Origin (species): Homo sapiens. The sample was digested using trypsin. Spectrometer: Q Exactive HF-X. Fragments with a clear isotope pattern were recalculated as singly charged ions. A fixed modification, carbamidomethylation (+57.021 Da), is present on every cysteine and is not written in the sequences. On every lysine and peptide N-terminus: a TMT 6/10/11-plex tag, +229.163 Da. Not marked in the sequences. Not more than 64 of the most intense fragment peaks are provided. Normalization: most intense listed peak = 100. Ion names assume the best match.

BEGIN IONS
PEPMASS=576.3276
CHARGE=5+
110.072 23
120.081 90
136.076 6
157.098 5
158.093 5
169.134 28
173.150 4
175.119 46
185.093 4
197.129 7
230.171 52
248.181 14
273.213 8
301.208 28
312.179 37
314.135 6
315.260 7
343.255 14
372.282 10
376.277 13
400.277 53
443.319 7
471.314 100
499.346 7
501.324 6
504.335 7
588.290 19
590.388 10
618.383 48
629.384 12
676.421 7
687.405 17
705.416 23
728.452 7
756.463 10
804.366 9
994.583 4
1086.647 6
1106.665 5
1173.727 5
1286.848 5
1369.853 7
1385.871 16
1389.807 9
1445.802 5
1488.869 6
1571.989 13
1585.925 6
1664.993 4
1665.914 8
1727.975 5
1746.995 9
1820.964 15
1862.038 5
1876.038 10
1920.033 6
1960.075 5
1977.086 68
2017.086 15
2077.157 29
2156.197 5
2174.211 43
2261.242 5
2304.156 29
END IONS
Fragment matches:
175.119	y1
312.179	y2
588.290	y4
804.366	y6
1746.995	y10
1876.038	y11
1977.086	y12
301.208	b1
400.277	b2
471.314	b3
618.383	b4
705.416	b5
158.093	y1-NH3
1960.075	y12-NH3
2156.197	y14-NH3
687.405	b5-H2O
273.213	a1
372.282	a2
443.319	a3
590.388	a4
157.098	int. SP-CO
169.134	int. PV-CO
185.093	int. SP
197.129	int. PV
110.072	H immonium
120.081	F immonium
230.171	whole tag
Top candidate: AVAFSPVTELKKDTDFEHR (99%)
Modified residues: only the fixed ones; Error: +0.4 ppm; Matched intensity: 66%; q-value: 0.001; Order taken from the database: P6-V7, L10-D13, T14-D15, F16-E17